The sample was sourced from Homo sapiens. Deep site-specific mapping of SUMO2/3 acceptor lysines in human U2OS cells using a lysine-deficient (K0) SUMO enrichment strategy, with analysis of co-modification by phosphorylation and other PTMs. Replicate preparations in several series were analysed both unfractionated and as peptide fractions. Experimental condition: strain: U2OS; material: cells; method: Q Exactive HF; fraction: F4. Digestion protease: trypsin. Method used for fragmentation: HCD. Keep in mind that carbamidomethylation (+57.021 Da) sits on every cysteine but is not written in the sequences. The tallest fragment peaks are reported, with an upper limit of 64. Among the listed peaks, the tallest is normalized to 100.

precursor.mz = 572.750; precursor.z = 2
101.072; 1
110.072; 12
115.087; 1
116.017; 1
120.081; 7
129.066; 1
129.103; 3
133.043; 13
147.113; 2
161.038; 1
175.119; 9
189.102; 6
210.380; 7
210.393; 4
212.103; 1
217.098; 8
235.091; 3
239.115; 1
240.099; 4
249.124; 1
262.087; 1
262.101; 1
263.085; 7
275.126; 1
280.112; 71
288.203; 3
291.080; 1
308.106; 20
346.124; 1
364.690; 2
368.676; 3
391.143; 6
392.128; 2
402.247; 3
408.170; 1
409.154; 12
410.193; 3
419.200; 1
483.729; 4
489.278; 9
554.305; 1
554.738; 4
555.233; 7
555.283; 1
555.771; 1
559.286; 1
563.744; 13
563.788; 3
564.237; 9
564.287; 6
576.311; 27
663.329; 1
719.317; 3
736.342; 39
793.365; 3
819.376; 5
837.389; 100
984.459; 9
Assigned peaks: 120.081 (imm(F)), 133.043 (a1), 175.119 (y1), 249.124 (internal FT), 262.087 (internal TC), 280.112 (a2), 288.203 (y2), 308.106 (b2), 368.676 (y6^2), 391.143 (b3-H2O), 402.247 (y3), 409.154 (b3), 410.193 (y7-H2O^2), 419.200 (y7^2), 483.729 (y8-H2O^2), 489.278 (y4), 559.286 (y5-NH3), 563.744 (parent-H2O^2), 564.237 (parent-NH3^2), 576.311 (y5), 719.317 (y6-NH3), 736.342 (y6), 819.376 (y7-H2O), 837.389 (y7), 984.459 (y8)
Suggested sequence: CFTCSSNLR (almost certain, 99%)
Mods: only the fixed ones | Bond coverage: 8 of 8 | Species: Homo sapiens | Observed mass: 1143.485 Da